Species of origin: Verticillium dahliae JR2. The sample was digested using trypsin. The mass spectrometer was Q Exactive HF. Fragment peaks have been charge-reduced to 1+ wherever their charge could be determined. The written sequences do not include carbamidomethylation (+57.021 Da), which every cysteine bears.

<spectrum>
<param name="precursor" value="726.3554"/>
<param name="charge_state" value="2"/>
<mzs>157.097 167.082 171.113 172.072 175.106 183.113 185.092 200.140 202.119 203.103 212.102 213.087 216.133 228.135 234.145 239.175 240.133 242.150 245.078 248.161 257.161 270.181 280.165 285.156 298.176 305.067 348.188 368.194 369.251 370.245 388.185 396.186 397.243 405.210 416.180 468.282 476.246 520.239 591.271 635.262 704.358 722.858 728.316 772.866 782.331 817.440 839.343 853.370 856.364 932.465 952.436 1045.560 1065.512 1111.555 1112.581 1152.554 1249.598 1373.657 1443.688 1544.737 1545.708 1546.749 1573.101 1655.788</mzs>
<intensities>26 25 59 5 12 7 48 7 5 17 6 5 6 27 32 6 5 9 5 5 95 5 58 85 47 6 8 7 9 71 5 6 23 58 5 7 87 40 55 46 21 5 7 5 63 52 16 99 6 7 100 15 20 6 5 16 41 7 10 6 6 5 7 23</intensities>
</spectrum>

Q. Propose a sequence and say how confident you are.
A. TTPSIVAFN(deam)DTER [99%]

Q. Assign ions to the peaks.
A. 175.106: a2, 185.092: b2-H2O, 203.103: b2, 280.165: internal PSI-H2O, 298.176: internal PSI, 388.185: y3-NH3, 397.243: internal PSIV, 405.210: y3, 468.282: internal PSIVA, 520.239: y4, 635.262: y5, 782.331: y6, 817.440: b8, 853.370: y7, 932.465: b9, 952.436: y8, 1065.512: y9, 1152.554: y10, 1249.598: y11

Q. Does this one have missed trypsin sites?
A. None were missed.

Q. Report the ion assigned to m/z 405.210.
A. The peak at m/z 405.210 is the ion y3, which here means the last 3 residues (TER), charge 1+.

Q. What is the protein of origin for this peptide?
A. Hsp70-like protein (BJF96_g302, A0A2J8E5I6), residues 38 to 50.